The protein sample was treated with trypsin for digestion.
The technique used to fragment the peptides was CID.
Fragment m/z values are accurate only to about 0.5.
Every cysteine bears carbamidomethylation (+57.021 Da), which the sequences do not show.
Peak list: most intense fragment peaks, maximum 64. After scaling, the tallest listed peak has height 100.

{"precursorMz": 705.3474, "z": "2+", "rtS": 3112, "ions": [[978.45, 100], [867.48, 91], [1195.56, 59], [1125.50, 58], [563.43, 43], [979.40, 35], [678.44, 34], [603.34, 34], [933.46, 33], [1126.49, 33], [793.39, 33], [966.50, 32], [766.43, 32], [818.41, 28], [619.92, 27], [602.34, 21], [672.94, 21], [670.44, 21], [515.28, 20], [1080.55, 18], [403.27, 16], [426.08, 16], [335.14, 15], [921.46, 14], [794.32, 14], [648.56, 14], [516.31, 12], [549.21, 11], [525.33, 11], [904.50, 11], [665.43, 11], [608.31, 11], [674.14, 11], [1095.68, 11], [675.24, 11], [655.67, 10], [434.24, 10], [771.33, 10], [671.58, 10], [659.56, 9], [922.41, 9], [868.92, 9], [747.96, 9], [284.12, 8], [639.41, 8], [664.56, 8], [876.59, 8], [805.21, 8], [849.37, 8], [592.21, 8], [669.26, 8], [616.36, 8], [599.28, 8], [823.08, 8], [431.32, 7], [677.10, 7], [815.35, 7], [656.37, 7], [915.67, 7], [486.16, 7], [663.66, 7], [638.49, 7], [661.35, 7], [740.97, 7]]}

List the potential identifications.
1. ENAEVTYSLLDR, secure

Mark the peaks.
867.48 y7
603.34 y5
966.50 y8
766.43 y6
515.28 a5
403.27 y3
426.08 b4-H2O
516.31 y4
525.33 b5-H2O
1095.68 y9
434.24 y7^2
616.36 a6